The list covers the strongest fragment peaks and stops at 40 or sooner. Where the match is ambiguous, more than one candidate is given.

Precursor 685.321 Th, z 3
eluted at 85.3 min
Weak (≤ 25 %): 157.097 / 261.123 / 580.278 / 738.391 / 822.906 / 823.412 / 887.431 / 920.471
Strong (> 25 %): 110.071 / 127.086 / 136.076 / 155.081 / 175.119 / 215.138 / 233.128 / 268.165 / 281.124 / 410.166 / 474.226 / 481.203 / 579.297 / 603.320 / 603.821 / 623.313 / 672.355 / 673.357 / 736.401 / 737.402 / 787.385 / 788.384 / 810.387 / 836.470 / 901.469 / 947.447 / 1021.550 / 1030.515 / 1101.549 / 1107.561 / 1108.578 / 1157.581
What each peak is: 175.119: y1 | 810.387: y7 | 947.447: y8 | 474.226: y8^2+ | 1157.581: y10 | 579.297: y10^2+ | 787.385: y14^2+ | 822.906: y15^2+ | 887.431: y16^2+ | 281.124: b2 | 410.166: b3 | 481.203: b4 | 110.071: immonium H | 823.412: y15^2+ isotope
Peptide call: (+42.01)-THEAVDTTPLHGTGWSFR, 90%
Modifications: acetylation on the N-terminus
Formula: C91H132N26O29
Backbone bonds with an ion: 7 of 17
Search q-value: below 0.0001
Neutral mass: 2052.941 Da

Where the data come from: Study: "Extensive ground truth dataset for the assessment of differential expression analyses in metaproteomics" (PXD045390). The proteins had been digested by trypsin. Instrument and fragmentation method: Orbitrap Exploris 480, HCD.